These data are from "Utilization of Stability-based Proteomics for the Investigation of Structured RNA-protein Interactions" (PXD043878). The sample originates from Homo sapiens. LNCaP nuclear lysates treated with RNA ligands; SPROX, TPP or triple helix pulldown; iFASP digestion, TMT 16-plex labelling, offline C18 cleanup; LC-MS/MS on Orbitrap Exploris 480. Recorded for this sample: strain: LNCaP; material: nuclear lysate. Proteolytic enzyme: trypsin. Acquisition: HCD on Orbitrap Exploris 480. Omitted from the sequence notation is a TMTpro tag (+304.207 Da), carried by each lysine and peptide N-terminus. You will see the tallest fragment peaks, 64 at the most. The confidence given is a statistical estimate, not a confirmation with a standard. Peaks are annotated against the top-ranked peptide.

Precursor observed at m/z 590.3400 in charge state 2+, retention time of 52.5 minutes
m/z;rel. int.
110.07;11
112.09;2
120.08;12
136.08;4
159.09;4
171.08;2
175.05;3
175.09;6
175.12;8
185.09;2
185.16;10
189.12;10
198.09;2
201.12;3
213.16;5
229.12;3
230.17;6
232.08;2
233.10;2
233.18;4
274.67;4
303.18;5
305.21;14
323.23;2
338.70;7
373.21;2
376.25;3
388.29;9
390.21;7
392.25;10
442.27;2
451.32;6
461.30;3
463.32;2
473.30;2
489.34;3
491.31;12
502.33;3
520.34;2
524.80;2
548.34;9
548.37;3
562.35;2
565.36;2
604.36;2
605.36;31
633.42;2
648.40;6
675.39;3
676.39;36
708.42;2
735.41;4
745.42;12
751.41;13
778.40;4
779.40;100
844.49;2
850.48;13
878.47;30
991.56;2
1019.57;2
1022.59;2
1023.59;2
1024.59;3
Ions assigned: 779.40: b6 | 676.39: b5 | 605.36: b4 | 878.47: b7 | 305.21: whole tag | 751.41: a6 | 850.48: a7 | 491.31: b2 | 189.12: y2 | 392.25: b1 | 185.16: internal VL-CO | 548.34: b3 | 648.40: a5 | 213.16: internal VL | 175.05: internal AC | 463.32: a2 | 991.56: b8 | 473.30: b2-H2O | 232.08: internal GAC | 520.34: a3
Call: SVGGACVLVA (firm)
Formula: C45[13C]7H91N11[15N]2O15S; Matched intensity: 65%; Backbone bonds with an ion: 8 of 9; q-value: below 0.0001; Protein match: Large ribosomal subunit protein uL15 (RPL27A, P46776); Location: 139-148; Observed mass: 1178.665 Da; Stretches of unproven order: V9-A10